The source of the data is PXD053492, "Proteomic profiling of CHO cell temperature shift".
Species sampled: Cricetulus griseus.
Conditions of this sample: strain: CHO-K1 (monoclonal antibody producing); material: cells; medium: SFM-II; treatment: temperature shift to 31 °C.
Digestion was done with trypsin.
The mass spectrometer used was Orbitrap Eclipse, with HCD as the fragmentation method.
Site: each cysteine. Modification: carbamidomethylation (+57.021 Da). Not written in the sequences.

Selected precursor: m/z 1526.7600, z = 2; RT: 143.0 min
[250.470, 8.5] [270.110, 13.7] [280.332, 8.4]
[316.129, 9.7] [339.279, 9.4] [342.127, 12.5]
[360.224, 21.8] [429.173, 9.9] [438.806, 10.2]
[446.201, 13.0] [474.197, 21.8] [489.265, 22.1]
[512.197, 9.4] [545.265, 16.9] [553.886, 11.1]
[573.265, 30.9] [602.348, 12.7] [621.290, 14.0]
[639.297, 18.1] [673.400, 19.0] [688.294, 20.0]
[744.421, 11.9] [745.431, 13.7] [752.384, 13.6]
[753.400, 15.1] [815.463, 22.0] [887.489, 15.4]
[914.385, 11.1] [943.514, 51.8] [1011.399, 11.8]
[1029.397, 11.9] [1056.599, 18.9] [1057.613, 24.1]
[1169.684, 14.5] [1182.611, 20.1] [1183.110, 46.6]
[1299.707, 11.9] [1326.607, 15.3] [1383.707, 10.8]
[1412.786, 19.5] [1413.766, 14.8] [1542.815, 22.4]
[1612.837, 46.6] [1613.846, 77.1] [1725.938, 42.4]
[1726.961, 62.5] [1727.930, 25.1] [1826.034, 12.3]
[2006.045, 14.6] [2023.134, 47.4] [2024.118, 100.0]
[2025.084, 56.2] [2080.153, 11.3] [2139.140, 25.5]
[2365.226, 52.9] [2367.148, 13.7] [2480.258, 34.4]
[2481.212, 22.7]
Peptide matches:
1. GTEWVDPEDPTVIAEN[+0.9840]ELLGAAAAIEAAAK [moderate, 70%]
Peak assignments: 360.224 y4, 489.265 y5, 602.348 y6, 673.400 y7, 744.421 y8, 815.463 y9, 943.514 y11, 1056.599 y12, 1169.684 y13, 1413.766 y15, 1542.815 y16, 1613.846 y17, 2024.118 y21, 2139.140 y22, 2365.226 y24, 1183.110 y24²⁺, 2480.258 y25, 474.197 b4, 573.265 b5, 688.294 b6, 914.385 b8, 1029.397 b9, 1326.607 b12, 2006.045 y21-H2O, 270.110 b3-H2O, 1011.399 b9-H2O, 446.201 a4, 316.129 internal EW, 342.127 internal DPE, 639.297 internal PEDPTV